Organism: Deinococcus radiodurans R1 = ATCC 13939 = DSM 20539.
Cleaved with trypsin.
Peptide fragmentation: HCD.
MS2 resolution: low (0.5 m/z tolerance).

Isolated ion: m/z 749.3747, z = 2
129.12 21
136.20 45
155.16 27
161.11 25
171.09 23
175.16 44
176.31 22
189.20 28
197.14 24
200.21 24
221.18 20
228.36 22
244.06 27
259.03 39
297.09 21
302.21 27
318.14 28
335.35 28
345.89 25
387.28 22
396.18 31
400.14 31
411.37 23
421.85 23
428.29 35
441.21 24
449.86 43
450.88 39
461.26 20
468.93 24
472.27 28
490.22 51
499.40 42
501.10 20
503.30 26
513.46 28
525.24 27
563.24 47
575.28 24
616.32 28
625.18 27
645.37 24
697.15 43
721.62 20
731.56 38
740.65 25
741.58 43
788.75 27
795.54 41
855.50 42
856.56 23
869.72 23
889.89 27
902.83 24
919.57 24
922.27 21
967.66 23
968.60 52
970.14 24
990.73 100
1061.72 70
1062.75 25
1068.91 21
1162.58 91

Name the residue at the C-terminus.
Lysine, written K.

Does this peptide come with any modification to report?
No modifications to list.

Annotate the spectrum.
335.35 y3 | 563.24 y5 | 396.18 y7^2+ | 919.57 y8 | 990.73 y9 | 1061.72 y10 | 1162.58 y11 | 189.20 b2 | 129.12 y1-H2O | 645.37 y6-NH3 | 171.09 b2-H2O | 490.22 b5-H2O | 161.11 a2 | 318.14 b3-H2O or y3-NH3 | 740.65 precursor-H2O^2+ | 1062.75 y10 isotope

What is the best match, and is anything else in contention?
TSFTAAEQVIDTSK
Certainty: confident

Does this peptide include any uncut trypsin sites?
No missed sites.